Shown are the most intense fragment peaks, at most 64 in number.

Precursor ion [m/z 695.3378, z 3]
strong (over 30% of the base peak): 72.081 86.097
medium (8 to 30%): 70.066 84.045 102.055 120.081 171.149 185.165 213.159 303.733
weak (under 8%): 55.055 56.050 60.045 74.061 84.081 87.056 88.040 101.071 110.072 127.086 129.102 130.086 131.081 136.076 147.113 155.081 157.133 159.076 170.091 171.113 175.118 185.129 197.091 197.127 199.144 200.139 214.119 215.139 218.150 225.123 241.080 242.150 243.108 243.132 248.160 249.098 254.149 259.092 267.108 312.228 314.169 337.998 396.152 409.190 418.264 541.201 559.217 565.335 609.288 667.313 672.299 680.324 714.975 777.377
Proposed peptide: EHEYIEELGSANFFGITK
Estimated confidence: very likely
PTMs: none
Matched intensity: 53%
Backbone bonds with an ion: 8 of 17
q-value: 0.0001
Order taken from the database: E1-H2, E6-F13, G15-I16
Fragment assignments:
y1 +K: 147.113
y1^2+: 74.061
y2 +T: 248.160
y4 +GI: 418.264
y5 +F: 565.335
b2 +EH: 267.108
b3 +E: 396.152
b4 +Y: 559.217
b5 +I: 672.299
y1-18: 129.102
y1-17: 130.086
b2-18: 249.098
b4-18: 541.201
a1: 102.055
internal SA-28: 131.081
internal SA: 159.076
internal LG: 171.113
internal IT-18: 197.127
internal IT: 215.139
internal IE-18: 225.123
internal EE-18: 241.080
internal IE: 243.132
internal EE: 259.092
internal NFF: 409.190
imm S: 60.045
imm E-18: 84.045
imm K-17: 84.081
imm L/I: 86.097
imm N: 87.056
imm H: 110.072
imm F: 120.081
imm Y: 136.076

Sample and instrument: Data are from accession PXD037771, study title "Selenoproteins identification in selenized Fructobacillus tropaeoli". Taxonomy: Fructobacillus tropaeoli. Enzyme: trypsin. Precursors were fragmented using HCD; instrument: Q Exactive HF.